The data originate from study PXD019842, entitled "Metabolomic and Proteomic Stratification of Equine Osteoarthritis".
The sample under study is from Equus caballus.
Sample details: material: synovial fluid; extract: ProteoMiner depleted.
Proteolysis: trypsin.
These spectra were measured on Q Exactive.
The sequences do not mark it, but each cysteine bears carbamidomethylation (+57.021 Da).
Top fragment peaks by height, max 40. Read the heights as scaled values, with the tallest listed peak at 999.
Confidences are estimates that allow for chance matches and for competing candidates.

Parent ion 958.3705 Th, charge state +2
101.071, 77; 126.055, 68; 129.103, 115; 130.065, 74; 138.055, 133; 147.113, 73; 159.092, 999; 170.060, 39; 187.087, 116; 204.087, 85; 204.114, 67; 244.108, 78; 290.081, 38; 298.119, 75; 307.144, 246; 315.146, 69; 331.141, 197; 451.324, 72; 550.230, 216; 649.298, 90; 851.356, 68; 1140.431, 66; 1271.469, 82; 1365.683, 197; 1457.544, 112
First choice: SGWQGEMCESDVNECK, confident, 99%
Precursor mass error: +4.3 ppm
Intensity explained: 73%
Cleavages seen: 9 of 15
Protein match: Vitamin K-dependent protein S (PROS1, A0A3Q2HAN3)
Residues: 384-399
Species: Equus caballus
Neutral mass: 1914.726 Da
Order not fixed by the main ion series: S1-W3, G5-E6, C8-E9, S10-D11, N13-E14
Fragment matches: Imm-Q at 101.071, y1-H2O at 129.103, y1 at 147.113, Imm-W at 159.092, internal-GW at 244.108, internal-CE at 290.081, y2 at 307.144, internal-WQ at 315.146, b3 at 331.141, y4 at 550.230, y5 at 649.298, y7 at 851.356, y9 at 1140.431, y10 at 1271.469, y12 at 1457.544